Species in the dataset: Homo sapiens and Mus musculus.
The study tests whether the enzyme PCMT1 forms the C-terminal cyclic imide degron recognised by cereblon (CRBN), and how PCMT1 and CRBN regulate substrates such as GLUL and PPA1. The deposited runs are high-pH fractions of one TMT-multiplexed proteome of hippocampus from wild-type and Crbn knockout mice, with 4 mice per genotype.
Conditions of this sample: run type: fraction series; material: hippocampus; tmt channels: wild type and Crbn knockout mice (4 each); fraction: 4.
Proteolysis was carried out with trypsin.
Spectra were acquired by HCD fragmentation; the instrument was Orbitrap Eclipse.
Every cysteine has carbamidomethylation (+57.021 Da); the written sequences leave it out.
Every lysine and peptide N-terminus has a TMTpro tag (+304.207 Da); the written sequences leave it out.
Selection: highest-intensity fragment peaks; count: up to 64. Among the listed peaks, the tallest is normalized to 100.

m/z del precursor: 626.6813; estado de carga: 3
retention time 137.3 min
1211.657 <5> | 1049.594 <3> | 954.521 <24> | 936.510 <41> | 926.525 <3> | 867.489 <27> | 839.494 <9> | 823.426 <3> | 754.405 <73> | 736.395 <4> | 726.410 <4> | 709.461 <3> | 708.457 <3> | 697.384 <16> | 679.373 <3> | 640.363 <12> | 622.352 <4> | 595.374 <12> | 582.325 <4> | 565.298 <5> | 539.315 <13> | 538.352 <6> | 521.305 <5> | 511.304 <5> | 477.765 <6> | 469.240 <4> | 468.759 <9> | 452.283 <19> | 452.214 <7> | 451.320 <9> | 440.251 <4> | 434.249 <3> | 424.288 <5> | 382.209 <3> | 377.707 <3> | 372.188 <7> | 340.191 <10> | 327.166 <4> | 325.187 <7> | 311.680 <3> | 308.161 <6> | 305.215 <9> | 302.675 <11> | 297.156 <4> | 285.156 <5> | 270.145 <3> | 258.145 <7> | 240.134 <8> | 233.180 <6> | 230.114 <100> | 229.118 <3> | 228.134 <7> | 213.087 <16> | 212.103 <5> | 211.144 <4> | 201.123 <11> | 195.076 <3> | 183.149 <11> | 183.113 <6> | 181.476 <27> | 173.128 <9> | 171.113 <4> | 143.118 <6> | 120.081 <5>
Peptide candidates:
1. FSTGGLSISGLNPLPN: 99%
Formula: C78[13C]7H137N19[15N]2O26
Calculated monoisotopic mass: 1877.0219 Da
Protein: Alpha-internexin (Ina, P46660)
Protein's organism: Mus musculus
Precursor neutral mass: 1877.022 Da
Assigned peaks:
1211.657 <5> = b10 | 1049.594 <3> = b8-H2O | 954.521 <24> = b7 | 936.510 <41> = b7-H2O | 926.525 <3> = a7 | 867.489 <27> = b6 | 839.494 <9> = a6 | 823.426 <3> = none | 754.405 <73> = b5 | 736.395 <4> = b5-H2O | 726.410 <4> = a5 | 709.461 <3> = none | 708.457 <3> = none | 697.384 <16> = b4 | 679.373 <3> = b4-H2O | 640.363 <12> = b3 | 622.352 <4> = b3-H2O | 595.374 <12> = none | 582.325 <4> = none | 565.298 <5> = none | 539.315 <13> = b2 | 538.352 <6> = none | 521.305 <5> = b2-H2O | 511.304 <5> = none | 477.765 <6> = none | 469.240 <4> = none | 468.759 <9> = none | 452.283 <19> = b1 | 452.214 <7> = none | 451.320 <9> = none | 440.251 <4> = y4 | 434.249 <3> = none | 424.288 <5> = a1 | 382.209 <3> = int GLNP | 377.707 <3> = none | 372.188 <7> = int SGLN | 340.191 <10> = none | 327.166 <4> = none | 325.187 <7> = y3-H2O | 311.680 <3> = none | 308.161 <6> = none | 305.215 <9> = whole tag | 302.675 <11> = none | 297.156 <4> = none | 285.156 <5> = int GLN | 270.145 <3> = none | 258.145 <7> = int GLS | 240.134 <8> = int GLS-H2O | 233.180 <6> = none | 230.114 <100> = y2 | 229.118 <3> = none | 228.134 <7> = int LN | 213.087 <16> = y2-NH3 | 212.103 <5> = y2-H2O | 211.144 <4> = int PL | 201.123 <11> = int LS | 195.076 <3> = none | 183.149 <11> = int PL-CO | 183.113 <6> = int LS-H2O | 181.476 <27> = none | 173.128 <9> = int LS-CO | 171.113 <4> = int GL | 143.118 <6> = int GL-CO | 120.081 <5> = immonium F